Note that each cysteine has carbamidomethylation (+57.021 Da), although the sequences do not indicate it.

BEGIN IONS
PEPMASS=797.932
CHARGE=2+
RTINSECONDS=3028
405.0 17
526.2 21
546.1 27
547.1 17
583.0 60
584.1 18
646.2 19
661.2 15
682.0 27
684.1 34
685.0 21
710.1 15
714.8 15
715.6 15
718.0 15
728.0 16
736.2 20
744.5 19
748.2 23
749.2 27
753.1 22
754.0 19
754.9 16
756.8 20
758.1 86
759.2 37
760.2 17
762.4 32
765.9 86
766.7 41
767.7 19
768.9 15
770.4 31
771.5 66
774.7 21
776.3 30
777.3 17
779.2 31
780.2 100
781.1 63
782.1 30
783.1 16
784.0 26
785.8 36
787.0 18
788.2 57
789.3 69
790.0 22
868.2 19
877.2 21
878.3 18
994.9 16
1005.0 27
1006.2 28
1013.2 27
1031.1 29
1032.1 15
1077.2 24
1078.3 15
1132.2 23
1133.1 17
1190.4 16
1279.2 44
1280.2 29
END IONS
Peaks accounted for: 546.1 (y5) | 877.2 (y8) | 1006.2 (y9) | 1077.2 (y10) | 1190.4 (y11) | 405.0 (b3) | 718.0 (b6) | 1078.3 (y10 iso1)
Hits: {"M[Oxidation]KEIAEAFLGQTIK": 0.90}
Modified residues: oxidation on M1 | Intensity explained: 9% | Backbone bonds with an ion: 5 of 13 | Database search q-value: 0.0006 | Order not shown by the fragments: M1-E3, A7-L9, G10-K14

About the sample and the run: The protein sample was treated with trypsin for digestion. Precursors were fragmented using CID. MS2 resolution: low (0.5 m/z tolerance).